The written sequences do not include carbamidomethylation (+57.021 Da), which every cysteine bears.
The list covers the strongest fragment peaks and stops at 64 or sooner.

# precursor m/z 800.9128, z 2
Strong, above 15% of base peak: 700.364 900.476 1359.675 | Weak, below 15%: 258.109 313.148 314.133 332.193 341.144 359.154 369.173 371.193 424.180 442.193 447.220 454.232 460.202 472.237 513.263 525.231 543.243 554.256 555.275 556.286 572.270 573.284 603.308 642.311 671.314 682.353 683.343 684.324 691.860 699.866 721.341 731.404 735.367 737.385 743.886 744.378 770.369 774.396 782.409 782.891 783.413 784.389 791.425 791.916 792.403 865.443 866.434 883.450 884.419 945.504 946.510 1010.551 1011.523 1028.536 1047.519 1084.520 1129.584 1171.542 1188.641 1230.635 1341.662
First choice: IQETTQTVPGVDGQK [high, 99%]
PTMs: none | Formula: C67H113N19O26 | Monoisotopic mass: 1599.8104 Da | Mass error: +0.4 ppm | Bonds covered: 10 of 14 | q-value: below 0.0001 | Neutral mass: 1599.811 Da | Residues the ladder does not order: T7-V8, G10-V11, G13-K15
What each peak is: y3 332.193 | y4 447.220 | y6 603.308 | y7 700.364 | y9 900.476 | y10 1028.536 | y11 1129.584 | y12 1230.635 | y13 1359.675 | y14 2+ 744.378 | b3 371.193 | b4 472.237 | b5 573.284 | y7-H2O 682.353 | y8-NH3 782.409 | y10-NH3 1011.523 | y11-H2O 2+ 556.286 | y13-H2O 1341.662 | y14-H2O 2+ 735.367 | b4-H2O 454.232 | b5-H2O 555.275 | b6-H2O 683.343 | b6-NH3 684.324 | b7-H2O 784.389 | b8-H2O 883.450 | precursor-H2O 2+ 791.916 | precursor-NH3 2+ 792.403 | internal QE 258.109 | internal QET-H2O 341.144 | internal QET 359.154 | internal QETT 460.202 | internal PGVDGQ 554.256

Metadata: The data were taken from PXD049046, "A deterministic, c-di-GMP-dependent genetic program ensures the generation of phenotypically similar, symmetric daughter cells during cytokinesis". The sample was obtained from Myxococcus xanthus. Sample conditions: material: cells; treatment: biotin 100 µM and cephalexin 35 µg/ml; time: 4 h; medium: 1% CTT liquid medium; extract: streptavidin enrichment of biotinylated proteins, on-bead tryptic digest. The digest was prepared with trypsin. Acquired on Orbitrap Exploris 480 with HCD.